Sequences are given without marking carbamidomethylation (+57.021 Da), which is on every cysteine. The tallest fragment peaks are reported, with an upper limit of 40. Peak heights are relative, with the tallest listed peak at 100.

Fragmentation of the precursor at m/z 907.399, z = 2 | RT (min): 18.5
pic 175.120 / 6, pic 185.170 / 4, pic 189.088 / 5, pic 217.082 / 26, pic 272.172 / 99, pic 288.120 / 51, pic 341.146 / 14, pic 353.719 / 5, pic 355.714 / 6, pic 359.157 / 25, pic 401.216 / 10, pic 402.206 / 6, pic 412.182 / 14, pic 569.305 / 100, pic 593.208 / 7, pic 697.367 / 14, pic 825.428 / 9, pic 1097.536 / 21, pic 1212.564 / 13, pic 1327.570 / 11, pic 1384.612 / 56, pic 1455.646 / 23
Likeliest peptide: SEAAAGDDGSQQQPAEPR
Probability: 0.99
Mods: none; Elemental formula: C71H112N24O32; Calculated mass: 1812.7874 Da; Intensity explained: 93%; Precursor neutral mass: 1812.783 Da; Order not fixed by the main ion series: S1-E2, G6-D7, G9-Q11, P14-A15
Matched peaks:
pic 175.120 / 6 y1, pic 185.170 / 4 unknown, pic 189.088 / 5 a2, pic 217.082 / 26 b2, pic 272.172 / 99 y2, pic 288.120 / 51 b3, pic 341.146 / 14 b4-H2O, pic 353.719 / 5 unknown, pic 355.714 / 6 unknown, pic 359.157 / 25 b4, pic 401.216 / 10 y3, pic 402.206 / 6 unknown, pic 412.182 / 14 b5-H2O, pic 569.305 / 100 y5, pic 593.208 / 7 unknown, pic 697.367 / 14 y6, pic 825.428 / 9 y7, pic 1097.536 / 21 y10, pic 1212.564 / 13 y11, pic 1327.570 / 11 unknown, pic 1384.612 / 56 y13, pic 1455.646 / 23 y14

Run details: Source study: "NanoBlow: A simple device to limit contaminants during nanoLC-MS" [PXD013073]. The biological source of the sample is Mus musculus. Sample details: material: brain tryptic digest; dose: 100 ng peptide injected. Proteins were digested with trypsin. Instrument: Q Exactive; fragmentation: HCD.